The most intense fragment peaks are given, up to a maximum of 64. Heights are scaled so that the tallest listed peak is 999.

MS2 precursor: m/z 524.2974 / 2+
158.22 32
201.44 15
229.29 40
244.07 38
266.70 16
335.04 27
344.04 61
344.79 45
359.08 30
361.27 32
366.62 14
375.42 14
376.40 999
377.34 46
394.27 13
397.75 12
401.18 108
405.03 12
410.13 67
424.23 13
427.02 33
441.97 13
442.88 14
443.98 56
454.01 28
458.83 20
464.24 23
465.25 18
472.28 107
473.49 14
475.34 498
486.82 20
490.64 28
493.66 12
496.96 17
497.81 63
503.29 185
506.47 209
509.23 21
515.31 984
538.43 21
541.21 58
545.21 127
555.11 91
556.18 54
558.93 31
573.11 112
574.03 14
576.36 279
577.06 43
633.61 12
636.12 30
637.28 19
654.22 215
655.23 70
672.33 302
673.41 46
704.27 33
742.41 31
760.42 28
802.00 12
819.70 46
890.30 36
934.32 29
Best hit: IDDQTVK[+229.1629], 99%
Mods: a TMT 6/10/11-plex tag on K7 | Chemical formula: C42[13C]4H79N10[15N]O16 | Mass error: -0.8 ppm | Share of listed intensity explained: 69% | Backbone bonds with an ion: 4 of 6 | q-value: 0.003 | Stretches of unproven order: I1-D2, D3-Q4
What each peak is: 229.29 b2, 376.40 y1, 377.34 y1 isotope, 401.18 y5-H2O++, 472.28 b4, 475.34 y2, 515.31 prec-H2O++, 545.21 a5, 555.11 b5-H2O, 573.11 b5, 574.03 b5 isotope, 576.36 y3, 654.22 b6-H2O, 672.33 b6, 673.41 b6 isotope

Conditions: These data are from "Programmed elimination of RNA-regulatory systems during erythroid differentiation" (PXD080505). The study's record names Homo sapiens and Mus musculus. Sample details: material: sorted blood reticulocytes; method: TMT multiplexed, SPS-MS3 with FAIMS; fraction: BPRP fraction 04. Proteolysis was carried out with trypsin. Fragment ions were generated by CID. Fragment tolerance: 0.5 m/z.